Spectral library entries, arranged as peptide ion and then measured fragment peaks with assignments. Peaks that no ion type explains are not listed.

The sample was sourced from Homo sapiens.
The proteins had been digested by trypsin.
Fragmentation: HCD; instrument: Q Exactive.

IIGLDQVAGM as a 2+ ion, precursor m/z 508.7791
> 101.0714 : 10 (Imm-Q)
> 104.0535 : 25 (Imm-M)
> 150.0587 : 100 (y1)
> 189.0699 : 7 (y2-H2O)
> 199.1809 : 44 (a2)
> 207.0804 : 75 (y2)
> 227.1760 : 26 (b2)
> 228.1348 : 8 (VAG internal)
> 278.1171 : 13 (y3)
> 284.1986 : 12 (b3)
> 286.1396 : 7 (GLD internal)
> 343.1634 : 7 (DQV internal)
> 357.1773 : 7 (LDQ internal)
> 399.2256 : 11 (IGLD internal)
> 414.1990 : 13 (GLDQ internal)
> 640.3687 : 14 (b6)
> 739.4354 : 7 (b7)
Confidence: 99%

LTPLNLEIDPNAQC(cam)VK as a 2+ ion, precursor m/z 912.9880
> 129.1027 : 10 (y1-H2O)
> 130.0867 : 3 (y1-NH3)
> 147.1135 : 10 (y1)
> 183.1497 : 34 (PL-CO internal)
> 187.1448 : 10 (a2)
> 200.1400 : 5 (LN-CO internal)
> 211.1446 : 28 (PL internal)
> 215.1395 : 11 (b2)
> 228.1351 : 12 (LN internal)
> 229.1190 : 3 (ID internal)
> 246.1814 : 5 (y2)
> 294.1815 : 9 (b3-H2O)
> 312.1927 : 6 (b3)
> 325.1880 : 54 (PLN internal)
> 357.1779 : 9 (NLE internal)
> 406.2142 : 14 (y3)
> 411.1983 : 4 (PNAQ internal)
> 438.2730 : 17 (PLNL internal)
> 470.2629 : 4 (LNLE internal)
> 521.3119 : 5 (b5-H2O)
> 522.2980 : 11 (b5-NH3)
> 534.2733 : 9 (y4)
> 539.3241 : 8 (b5)
> 567.3157 : 23 (PLNLE internal)
> 605.3096 : 8 (y5)
> 634.3934 : 4 (b6-H2O)
> 652.4089 : 6 (b6)
> 680.4016 : 11 (PLNLEI internal)
> 781.4475 : 4 (b7)
> 797.4008 : 7 (y14-NH3^2)
> 799.3719 : 5 (y7-NH3)
> 805.9160 : 40 (y14^2)
> 816.4048 : 100 (y7)
> 856.4324 : 5 (y15^2)
> 903.9687 : 3 (precursor-H2O^2)
> 931.4323 : 43 (y8)
> 1044.5171 : 36 (y9)
> 1155.5449 : 5 (y10-H2O)
> 1173.5599 : 40 (y10)
> 1286.6417 : 17 (y11)
> 1400.6877 : 19 (y12)
Confidence: 99%